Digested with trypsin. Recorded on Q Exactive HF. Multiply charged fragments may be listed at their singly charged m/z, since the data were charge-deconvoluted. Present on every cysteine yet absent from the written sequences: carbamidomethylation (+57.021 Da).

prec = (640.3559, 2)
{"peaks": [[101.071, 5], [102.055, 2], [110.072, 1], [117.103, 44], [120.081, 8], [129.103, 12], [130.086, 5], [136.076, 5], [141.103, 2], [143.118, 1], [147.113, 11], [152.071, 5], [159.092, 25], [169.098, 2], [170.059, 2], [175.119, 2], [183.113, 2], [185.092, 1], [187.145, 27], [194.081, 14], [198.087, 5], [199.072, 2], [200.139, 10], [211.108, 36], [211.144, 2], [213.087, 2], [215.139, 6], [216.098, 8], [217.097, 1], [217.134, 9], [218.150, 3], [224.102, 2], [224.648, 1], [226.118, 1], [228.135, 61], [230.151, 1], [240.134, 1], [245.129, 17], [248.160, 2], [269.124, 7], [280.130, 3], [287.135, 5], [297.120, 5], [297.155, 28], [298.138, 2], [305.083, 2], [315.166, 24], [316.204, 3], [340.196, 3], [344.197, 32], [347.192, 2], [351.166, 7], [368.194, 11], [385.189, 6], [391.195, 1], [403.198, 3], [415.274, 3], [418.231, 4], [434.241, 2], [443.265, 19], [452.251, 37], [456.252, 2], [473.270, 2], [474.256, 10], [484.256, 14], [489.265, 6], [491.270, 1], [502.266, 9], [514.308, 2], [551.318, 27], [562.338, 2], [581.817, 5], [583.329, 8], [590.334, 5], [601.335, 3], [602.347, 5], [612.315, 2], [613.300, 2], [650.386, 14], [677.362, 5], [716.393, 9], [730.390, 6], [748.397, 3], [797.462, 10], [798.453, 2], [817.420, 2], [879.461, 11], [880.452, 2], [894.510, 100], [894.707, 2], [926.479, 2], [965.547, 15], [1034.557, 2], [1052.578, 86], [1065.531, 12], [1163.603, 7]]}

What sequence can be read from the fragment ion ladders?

From precursor m/z 640.3559 and charge 2+, the neutral mass comes to 1278.697 Da.

The y ladder begins at 19.018 (water plus a proton) and is read from the C-terminus:
y1 147.113: +128.095 = K
y2 218.150: +71.037 = A
y4 452.251: +234.101 = perhaps A + Y, or F + S, or H + P (order unknown)
y5 551.318: +99.067 = V
y6 650.386: +99.068 = V
y7 797.462: +147.076 = F
y8 894.510: +97.048 = P
y9 965.547: +71.037 = A
y10 1052.578: +87.031 = S
From the last y ion up to MH+: 227.13 = perhaps A + R, or L/I + N, or Q + V (order unknown)

The b series is read from the N-terminus and starts from a proton (1.007):
b2 228.135: +227.128 = perhaps A + R, or L/I + N, or Q + V (order unknown)
b3 315.166: +87.031 = S

These steps get as far as [227.128]SAPFVV[234.101]AK, leaving the gaps open.

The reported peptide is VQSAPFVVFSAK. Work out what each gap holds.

The gap of 227.128 is VQ, calculated 227.127.
The gap of 234.101 is FS, calculated 234.100.
Whole peptide: calculated 1278.697 Da, measured 1278.697.

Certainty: 0.99
Peaks accounted for:
101.07: immonium Q
120.08: immonium F
129.10: y1-H2O
130.09: y1-NH3
141.10: internal AP-CO
147.11: y1
169.10: internal AP
198.09: internal QS-H2O
200.14: a2
211.11: b2-NH3
216.10: internal QS
217.13: internal PF-CO
218.15: y2
228.14: b2
245.13: internal PF
269.12: internal QSA-H2O
287.14: internal QSA
297.16: b3-H2O
298.14: b3-NH3
315.17: b3
344.20: internal PFV
368.19: b4-H2O
403.20: internal SAPF
434.24: y4-H2O
443.27: internal PFVV
452.25: y4
551.32: y5
581.82: y11-H2O^2
590.33: internal PFVVF
612.32: b6-H2O
613.30: b6-NH3
650.39: y6
677.36: internal PFVVFS
797.46: y7
894.51: y8
965.55: y9
1052.58: y10
1163.60: y11-NH3